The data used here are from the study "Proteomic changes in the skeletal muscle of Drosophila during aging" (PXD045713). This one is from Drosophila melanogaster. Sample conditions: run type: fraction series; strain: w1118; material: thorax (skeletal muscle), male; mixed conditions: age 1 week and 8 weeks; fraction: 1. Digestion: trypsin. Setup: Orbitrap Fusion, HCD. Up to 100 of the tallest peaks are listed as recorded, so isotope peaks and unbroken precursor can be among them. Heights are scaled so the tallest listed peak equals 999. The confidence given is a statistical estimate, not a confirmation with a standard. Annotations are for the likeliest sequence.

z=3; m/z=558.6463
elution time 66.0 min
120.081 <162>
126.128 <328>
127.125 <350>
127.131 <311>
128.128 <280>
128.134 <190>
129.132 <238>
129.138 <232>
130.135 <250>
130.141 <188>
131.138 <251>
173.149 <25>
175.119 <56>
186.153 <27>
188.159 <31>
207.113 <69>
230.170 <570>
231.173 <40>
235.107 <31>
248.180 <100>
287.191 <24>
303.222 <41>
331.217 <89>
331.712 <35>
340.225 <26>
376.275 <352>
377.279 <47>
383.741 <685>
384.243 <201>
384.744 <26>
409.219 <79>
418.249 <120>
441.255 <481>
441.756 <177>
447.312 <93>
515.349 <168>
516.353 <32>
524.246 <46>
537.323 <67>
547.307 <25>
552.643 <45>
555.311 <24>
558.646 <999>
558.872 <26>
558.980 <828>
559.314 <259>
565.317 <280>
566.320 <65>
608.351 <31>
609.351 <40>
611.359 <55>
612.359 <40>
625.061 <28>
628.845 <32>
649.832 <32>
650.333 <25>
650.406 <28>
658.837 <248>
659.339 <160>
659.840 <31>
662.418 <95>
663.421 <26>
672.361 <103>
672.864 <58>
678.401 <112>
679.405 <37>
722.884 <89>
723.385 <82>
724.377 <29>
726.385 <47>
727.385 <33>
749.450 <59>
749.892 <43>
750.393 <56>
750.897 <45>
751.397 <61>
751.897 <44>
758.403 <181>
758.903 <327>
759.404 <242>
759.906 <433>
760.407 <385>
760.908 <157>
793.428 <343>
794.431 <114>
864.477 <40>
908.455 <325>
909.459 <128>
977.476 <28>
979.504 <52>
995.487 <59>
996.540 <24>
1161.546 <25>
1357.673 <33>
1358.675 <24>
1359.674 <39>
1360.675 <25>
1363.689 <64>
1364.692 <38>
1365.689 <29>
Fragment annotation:
- 120.08: immonium F
- 126.13: tag reporter
- 127.13: tag reporter
- 127.13: tag reporter
- 128.13: tag reporter
- 128.13: tag reporter
- 129.13: tag reporter
- 129.14: tag reporter
- 130.14: tag reporter
- 130.14: tag reporter
- 131.14: tag reporter
- 207.11: internal SF-CO
- 230.17: whole tag
- 231.17: whole tag isotope
- 235.11: internal SF
- 303.22: a1
- 331.22: b1
- 331.71: y3-NH3++
- 340.23: y3++
- 376.28: y1
- 377.28: y1 isotope
- 383.74: y4++
- 384.24: y4++ isotope
- 384.74: y4++ 2nd isotope
- 418.25: b2
- 441.26: y5++
- 441.76: y5++ isotope
- 515.35: y2-NH3
- 516.35: y2-NH3 isotope
- 537.32: a3
- 547.31: b3-H2O
- 552.64: precursor-H2O+++
- 555.31: y7++
- 558.65: precursor+++
- 558.98: precursor+++ isotope
- 559.31: precursor+++ 2nd isotope
- 565.32: b3
- 566.32: b3 isotope
- 628.85: y8++
- 649.83: b9++
- 650.33: b9++ isotope
- 650.41: a4
- 662.42: y3-NH3
- 663.42: y3-NH3 isotope
- 672.36: y9++
- 672.86: y9++ isotope
- 678.40: b4
- 679.41: b4 isotope
- 749.45: y4-NH3
- 793.43: b5
- 794.43: b5 isotope
- 864.48: y5-NH3
- 908.46: b6
- 909.46: b6 isotope
- 977.48: b7-H2O
- 979.50: y6-NH3
- 995.49: b7
Peptide: (tmt)-TSFLDDSFRK(tmt)
Match probability: 0.99
Modifications: a TMT 6/10/11-plex tag on the N-terminus and a TMT 6/10/11-plex tag on K10; Molecular formula: C70[13C]8H122N16[15N]2O22; Precursor mass error: -1.2 ppm; Protein match: Dynein heavy chain, cytoplasmic (Dhc64C, P37276); Location: 3598-3607; Protein's organism: Drosophila melanogaster; Precursor neutral mass: 1672.917 Da; Order not fixed by the main ion series: F8-R9